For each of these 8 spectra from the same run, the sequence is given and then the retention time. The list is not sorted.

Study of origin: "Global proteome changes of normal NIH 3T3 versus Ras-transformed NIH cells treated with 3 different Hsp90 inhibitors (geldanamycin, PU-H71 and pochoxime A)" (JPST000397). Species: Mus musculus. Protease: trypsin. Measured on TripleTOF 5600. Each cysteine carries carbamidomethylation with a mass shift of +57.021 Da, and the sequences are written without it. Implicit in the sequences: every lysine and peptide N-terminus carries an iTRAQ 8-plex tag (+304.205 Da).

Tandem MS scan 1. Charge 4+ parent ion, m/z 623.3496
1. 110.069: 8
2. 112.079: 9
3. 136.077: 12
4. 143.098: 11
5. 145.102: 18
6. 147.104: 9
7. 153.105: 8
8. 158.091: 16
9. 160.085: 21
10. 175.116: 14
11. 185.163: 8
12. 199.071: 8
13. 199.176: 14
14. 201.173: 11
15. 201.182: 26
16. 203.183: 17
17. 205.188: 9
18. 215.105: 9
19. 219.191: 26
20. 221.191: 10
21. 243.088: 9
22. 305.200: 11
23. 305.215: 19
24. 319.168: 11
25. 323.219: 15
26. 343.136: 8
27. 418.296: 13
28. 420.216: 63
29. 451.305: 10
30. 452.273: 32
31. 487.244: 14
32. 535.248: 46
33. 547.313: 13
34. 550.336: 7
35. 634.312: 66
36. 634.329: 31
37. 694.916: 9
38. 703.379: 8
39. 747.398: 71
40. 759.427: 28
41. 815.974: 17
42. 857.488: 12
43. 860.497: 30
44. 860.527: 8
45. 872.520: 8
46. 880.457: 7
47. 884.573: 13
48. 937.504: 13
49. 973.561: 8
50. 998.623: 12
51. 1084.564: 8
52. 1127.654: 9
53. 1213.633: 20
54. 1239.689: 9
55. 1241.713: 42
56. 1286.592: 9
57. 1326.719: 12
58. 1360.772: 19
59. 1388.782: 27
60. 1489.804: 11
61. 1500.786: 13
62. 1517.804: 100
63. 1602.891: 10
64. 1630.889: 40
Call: FKNENFEIIIVDTSGR, probability 0.99
Assigned peaks:
| m/z | ion |
|---|---|
| 158.091 | y1-NH3 |
| 175.116 | y1 |
| 319.168 | y3 |
| 420.216 | y4 |
| 452.273 | b1 |
| 535.248 | y5 |
| 634.312 | y6 |
| 747.398 | y7 |
| 759.427 | b7²⁺ |
| 860.497 | y8 |
| 884.573 | b2 |
| 973.561 | y9 |
| 998.623 | b3 |
| 1127.654 | b4 |
| 1241.713 | b5 |
| 1360.772 | a6 |
| 1388.782 | b6 |
| 1500.786 | b7-NH3 |
| 1517.804 | b7 |
| 1602.891 | a8 |
| 1630.889 | b8 |
RT: 41.6 min

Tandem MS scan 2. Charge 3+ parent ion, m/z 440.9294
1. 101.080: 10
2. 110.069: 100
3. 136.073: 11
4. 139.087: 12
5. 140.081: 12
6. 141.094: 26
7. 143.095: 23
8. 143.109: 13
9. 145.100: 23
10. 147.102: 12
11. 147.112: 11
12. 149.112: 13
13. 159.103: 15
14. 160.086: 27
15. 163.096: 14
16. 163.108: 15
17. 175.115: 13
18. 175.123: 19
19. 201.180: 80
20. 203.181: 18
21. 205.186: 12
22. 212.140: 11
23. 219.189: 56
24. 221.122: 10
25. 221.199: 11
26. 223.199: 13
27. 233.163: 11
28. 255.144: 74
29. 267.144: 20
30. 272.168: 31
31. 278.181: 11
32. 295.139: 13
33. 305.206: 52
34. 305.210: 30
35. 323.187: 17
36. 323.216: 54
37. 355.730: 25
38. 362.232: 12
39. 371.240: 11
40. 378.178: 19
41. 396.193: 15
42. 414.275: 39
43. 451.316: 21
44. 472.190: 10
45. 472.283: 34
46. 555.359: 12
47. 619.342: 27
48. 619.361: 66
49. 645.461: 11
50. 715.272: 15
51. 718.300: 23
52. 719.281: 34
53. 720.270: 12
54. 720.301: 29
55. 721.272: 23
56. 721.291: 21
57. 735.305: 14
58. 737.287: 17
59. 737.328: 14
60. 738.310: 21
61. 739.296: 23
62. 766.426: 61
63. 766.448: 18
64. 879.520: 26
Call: HLFFTVPR, probability 0.99
Assigned peaks:
| m/z | ion |
|---|---|
| 110.069 | imm. H |
| 255.144 | y2-NH3 |
| 272.168 | y2 |
| 278.181 | b2²⁺ |
| 305.210 | cleaved tag |
| 371.240 | y3 |
| 396.193 | int(FFT) |
| 414.275 | a1 |
| 472.283 | y4 |
| 555.359 | b2 |
| 619.361 | y5 |
| 766.426 | y6 |
| 879.520 | y7 |
RT: 32.8 min

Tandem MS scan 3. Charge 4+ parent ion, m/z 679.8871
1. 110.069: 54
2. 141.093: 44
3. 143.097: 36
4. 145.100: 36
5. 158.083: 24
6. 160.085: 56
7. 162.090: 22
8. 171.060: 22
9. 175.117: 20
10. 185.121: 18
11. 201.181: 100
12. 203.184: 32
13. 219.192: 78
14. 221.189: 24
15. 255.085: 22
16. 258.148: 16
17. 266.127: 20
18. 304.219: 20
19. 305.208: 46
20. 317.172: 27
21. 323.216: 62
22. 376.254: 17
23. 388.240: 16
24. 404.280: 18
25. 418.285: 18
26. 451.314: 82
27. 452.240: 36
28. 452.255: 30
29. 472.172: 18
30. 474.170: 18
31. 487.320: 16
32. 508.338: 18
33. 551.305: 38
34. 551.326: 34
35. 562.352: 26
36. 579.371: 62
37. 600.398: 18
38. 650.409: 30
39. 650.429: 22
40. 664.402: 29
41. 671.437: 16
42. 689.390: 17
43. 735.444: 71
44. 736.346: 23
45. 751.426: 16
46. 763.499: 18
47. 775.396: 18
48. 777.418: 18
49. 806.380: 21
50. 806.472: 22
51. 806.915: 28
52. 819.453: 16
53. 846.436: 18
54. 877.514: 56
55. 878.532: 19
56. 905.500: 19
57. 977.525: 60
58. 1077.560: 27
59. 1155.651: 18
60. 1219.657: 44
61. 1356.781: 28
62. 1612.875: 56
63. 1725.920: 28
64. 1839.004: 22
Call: M[Oxidation]VLAAAGGVEHQQLLDLAQK, probability 0.99
Assigned peaks:
| m/z | ion |
|---|---|
| 110.069 | imm. H |
| 451.314 | y1 |
| 452.255 | b1 |
| 487.320 | b2-CH4SO |
| 551.326 | b2 |
| 562.352 | y2-NH3 |
| 579.371 | y2 |
| 600.398 | b3-CH4SO |
| 650.409 | y3 |
| 664.402 | b3 |
| 671.437 | b4-CH4SO |
| 735.444 | b4 |
| 763.499 | y4 |
| 806.472 | b5 |
| 806.915 | b13²⁺ |
| 877.514 | b6 |
| 878.532 | y5 |
| 977.525 | b16²⁺ |
| 1219.657 | b10 |
| 1725.920 | b14 |
| 1839.004 | b15 |
RT: 39.4 min

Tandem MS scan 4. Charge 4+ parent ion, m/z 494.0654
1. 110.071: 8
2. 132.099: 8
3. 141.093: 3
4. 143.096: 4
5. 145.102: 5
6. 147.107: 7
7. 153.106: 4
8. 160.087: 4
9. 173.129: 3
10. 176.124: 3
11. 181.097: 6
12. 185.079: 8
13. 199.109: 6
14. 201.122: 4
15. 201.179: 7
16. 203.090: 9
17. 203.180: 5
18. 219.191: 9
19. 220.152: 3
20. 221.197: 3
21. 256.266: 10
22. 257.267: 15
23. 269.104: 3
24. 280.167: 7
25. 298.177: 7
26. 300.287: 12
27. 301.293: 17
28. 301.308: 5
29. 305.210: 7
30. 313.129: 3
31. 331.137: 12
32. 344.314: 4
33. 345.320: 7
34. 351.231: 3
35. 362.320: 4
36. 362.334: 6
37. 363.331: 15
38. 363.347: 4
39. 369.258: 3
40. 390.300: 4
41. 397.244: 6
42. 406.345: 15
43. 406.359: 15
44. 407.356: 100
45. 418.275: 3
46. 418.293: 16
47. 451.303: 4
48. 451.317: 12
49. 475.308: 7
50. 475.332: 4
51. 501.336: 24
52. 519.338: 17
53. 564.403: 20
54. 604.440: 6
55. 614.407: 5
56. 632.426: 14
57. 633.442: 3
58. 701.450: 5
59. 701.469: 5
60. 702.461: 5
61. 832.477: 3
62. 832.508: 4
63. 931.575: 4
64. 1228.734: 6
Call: LTLLPTVVMHLK, probability 0.99
Assigned peaks:
| m/z | ion |
|---|---|
| 110.071 | imm. H |
| 280.167 | int(PTV-H2O) |
| 298.177 | int(PTV) |
| 305.210 | cleaved tag |
| 351.231 | y3²⁺ |
| 390.300 | a1 |
| 397.244 | int(PTVV) |
| 418.293 | b1 |
| 451.317 | y1 |
| 501.336 | b2-H2O |
| 519.338 | b2 |
| 564.403 | y2 |
| 604.440 | a3 |
| 614.407 | b3-H2O |
| 632.426 | b3 |
| 701.469 | y3 |
| 832.508 | y4 |
| 931.575 | y5 |
| 1228.734 | y8 |
RT: 49.0 min

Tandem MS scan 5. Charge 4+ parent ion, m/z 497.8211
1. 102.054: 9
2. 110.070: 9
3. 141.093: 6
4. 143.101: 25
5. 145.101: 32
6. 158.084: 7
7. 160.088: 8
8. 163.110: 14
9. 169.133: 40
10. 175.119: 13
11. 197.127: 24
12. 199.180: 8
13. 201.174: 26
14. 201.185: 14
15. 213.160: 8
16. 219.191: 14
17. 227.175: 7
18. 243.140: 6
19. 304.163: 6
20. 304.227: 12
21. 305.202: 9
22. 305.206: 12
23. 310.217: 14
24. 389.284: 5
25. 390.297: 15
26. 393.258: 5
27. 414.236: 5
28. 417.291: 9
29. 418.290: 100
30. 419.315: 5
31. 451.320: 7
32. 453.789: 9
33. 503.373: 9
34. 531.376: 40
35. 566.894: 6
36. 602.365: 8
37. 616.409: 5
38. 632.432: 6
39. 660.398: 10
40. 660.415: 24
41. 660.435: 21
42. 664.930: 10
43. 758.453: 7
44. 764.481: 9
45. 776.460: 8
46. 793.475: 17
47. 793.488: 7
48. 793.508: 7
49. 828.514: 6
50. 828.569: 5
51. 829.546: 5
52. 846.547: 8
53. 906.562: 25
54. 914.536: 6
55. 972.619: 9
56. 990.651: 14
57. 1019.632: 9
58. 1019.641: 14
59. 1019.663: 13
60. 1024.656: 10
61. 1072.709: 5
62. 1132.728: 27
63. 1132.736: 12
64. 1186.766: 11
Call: LLEPVLLLGKER, probability 0.99
Assigned peaks:
| m/z | ion |
|---|---|
| 102.054 | imm. E |
| 175.119 | y1 |
| 304.163 | y2 |
| 390.297 | a1 |
| 418.290 | b1 |
| 453.789 | y5²⁺ |
| 531.376 | b2 |
| 616.409 | y8²⁺ |
| 632.432 | a3 |
| 660.415 | b3 |
| 664.930 | y9²⁺ |
| 776.460 | y4-NH3 |
| 793.488 | y4 |
| 906.562 | y5 |
| 1019.641 | y6 |
| 1132.736 | y7 |
RT: 47.0 min

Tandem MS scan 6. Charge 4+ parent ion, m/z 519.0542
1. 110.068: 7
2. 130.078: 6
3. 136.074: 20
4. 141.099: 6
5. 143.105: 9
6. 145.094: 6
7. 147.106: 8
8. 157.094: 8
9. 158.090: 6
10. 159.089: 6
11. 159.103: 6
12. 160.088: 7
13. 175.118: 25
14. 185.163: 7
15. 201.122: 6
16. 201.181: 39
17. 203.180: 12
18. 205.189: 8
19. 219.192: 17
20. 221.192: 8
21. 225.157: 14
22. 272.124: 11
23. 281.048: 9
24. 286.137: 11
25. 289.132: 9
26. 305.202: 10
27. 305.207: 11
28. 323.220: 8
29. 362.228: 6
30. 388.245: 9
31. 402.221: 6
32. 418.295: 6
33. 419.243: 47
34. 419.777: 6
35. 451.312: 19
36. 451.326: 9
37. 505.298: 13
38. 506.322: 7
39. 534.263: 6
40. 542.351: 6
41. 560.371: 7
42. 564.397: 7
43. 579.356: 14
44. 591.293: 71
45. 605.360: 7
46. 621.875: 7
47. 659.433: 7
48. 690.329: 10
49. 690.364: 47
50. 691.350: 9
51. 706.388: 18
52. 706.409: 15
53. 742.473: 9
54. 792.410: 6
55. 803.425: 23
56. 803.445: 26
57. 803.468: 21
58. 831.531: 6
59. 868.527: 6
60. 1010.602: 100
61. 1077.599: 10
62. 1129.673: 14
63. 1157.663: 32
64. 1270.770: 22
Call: TKGDFILVGDLMR, probability 0.99
Assigned peaks:
| m/z | ion |
|---|---|
| 158.090 | y1-NH3 |
| 175.118 | y1 |
| 272.124 | int(VGD) |
| 286.137 | int(GDL) |
| 289.132 | y2-NH3 |
| 402.221 | y7²⁺ |
| 419.243 | y3 |
| 419.777 | b2²⁺ |
| 534.263 | y4 |
| 591.293 | y5 |
| 690.364 | y6 |
| 803.445 | y7 |
| 1010.602 | b4 |
| 1129.673 | a5 |
| 1157.663 | b5 |
| 1270.770 | b6 |
RT: 42.6 min

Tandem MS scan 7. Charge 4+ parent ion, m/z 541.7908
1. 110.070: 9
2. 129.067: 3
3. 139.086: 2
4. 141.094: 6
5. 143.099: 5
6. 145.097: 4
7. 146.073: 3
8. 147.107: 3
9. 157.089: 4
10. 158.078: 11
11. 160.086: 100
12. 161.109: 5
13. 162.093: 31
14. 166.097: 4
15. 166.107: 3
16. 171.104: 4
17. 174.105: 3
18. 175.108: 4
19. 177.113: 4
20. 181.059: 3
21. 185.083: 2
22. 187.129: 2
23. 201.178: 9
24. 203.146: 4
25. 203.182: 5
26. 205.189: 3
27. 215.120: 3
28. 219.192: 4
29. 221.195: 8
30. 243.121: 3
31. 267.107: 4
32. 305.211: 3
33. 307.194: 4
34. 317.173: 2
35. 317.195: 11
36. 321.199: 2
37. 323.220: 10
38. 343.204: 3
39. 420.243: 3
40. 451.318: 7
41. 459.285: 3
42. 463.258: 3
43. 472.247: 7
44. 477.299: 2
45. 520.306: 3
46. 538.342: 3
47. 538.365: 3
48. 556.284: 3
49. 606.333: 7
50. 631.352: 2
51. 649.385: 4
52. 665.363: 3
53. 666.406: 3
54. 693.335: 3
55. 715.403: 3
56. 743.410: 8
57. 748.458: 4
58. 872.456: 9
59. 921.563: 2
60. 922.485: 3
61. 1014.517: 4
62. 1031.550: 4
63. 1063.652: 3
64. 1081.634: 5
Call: TAEHEAAQQDLQSK, probability 0.99
Assigned peaks:
| m/z | ion |
|---|---|
| 110.070 | imm. H |
| 305.211 | cleaved tag |
| 451.318 | y1 |
| 459.285 | b2-H2O |
| 472.247 | b6²⁺ |
| 477.299 | b2 |
| 538.342 | y2 |
| 606.333 | b3 |
| 649.385 | y3-NH3 |
| 666.406 | y3 |
| 693.335 | b10²⁺ |
| 715.403 | a4 |
| 743.410 | b4 |
| 872.456 | b5 |
| 1014.517 | b7 |
RT: 13.8 min

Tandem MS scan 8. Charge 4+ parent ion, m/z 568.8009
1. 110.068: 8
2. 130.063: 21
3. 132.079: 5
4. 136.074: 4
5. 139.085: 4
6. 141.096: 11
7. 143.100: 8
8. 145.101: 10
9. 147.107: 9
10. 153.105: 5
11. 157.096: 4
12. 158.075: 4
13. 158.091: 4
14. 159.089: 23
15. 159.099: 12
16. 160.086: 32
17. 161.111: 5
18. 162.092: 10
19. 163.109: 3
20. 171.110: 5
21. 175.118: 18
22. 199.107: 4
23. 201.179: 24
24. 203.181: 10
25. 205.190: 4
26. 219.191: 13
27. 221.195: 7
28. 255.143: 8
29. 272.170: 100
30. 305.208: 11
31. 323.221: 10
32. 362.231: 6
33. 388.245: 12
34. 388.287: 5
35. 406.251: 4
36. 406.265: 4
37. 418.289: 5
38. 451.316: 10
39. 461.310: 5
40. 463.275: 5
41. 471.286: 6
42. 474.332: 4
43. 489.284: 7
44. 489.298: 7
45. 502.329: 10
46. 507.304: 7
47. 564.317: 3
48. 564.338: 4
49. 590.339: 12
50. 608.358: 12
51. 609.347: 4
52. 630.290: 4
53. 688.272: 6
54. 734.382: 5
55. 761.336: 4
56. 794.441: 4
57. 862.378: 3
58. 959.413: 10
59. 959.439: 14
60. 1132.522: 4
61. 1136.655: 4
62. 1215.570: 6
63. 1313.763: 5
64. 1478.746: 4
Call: TTTWSKPTMQDDPR, probability 0.99
Assigned peaks:
| m/z | ion |
|---|---|
| 158.091 | y1-NH3 |
| 175.118 | y1 |
| 255.143 | y2-NH3 |
| 272.170 | y2 |
| 406.265 | b1 |
| 489.298 | b2-H2O |
| 507.304 | b2 |
| 590.339 | b3-H2O |
| 608.358 | b3 |
| 630.290 | y5 |
| 761.336 | y6 |
| 794.441 | b4 |
| 862.378 | y7 |
| 959.413 | y8 |
| 1313.763 | b6 |
| 1478.746 | y10 |
RT: 23.7 min